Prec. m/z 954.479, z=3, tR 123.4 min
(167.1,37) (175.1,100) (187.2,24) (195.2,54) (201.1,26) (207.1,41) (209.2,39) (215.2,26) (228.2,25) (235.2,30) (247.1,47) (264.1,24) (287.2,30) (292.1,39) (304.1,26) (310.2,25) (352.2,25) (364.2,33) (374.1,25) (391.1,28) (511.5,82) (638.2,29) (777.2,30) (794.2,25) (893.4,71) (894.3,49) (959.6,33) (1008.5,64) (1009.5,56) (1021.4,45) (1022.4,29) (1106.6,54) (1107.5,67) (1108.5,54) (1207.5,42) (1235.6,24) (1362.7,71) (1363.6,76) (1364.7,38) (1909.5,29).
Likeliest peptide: [Gln->pyro-Glu]-QYEPHRINIIDTPGHVDFTIEVER
Certainty: fairly confident
Formula: C128H193N35O40; Theoretical neutral mass: 2860.4144 Da; Organism: Escherichia coli; Order not shown by the fragments: Q1-H5, I7-N8, I9-D11, T12-H15, T19-V22
Assigned peaks:
175.1  y1+
247.1  a2+
304.1  y2+
374.1  y6++
511.5  b8++
638.2  b5+
794.2  b6+
893.4  y7+
894.3  y7+ M+1
1008.5  y8+
1021.4  b8+
1022.4  b8+ M+1
1106.6  a9+
1107.5  y9+
1108.5  y9+ M+1
1362.7  b11+
1363.6  b11+ M+1

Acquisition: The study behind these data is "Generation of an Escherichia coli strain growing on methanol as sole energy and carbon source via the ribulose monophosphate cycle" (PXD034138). The sample was sourced from Escherichia coli. Sample details: material: cells. Protease: trypsin. Which instrument? Orbitrap Fusion Lumos. Fragment masses are of low resolution, good to about 0.5 m/z.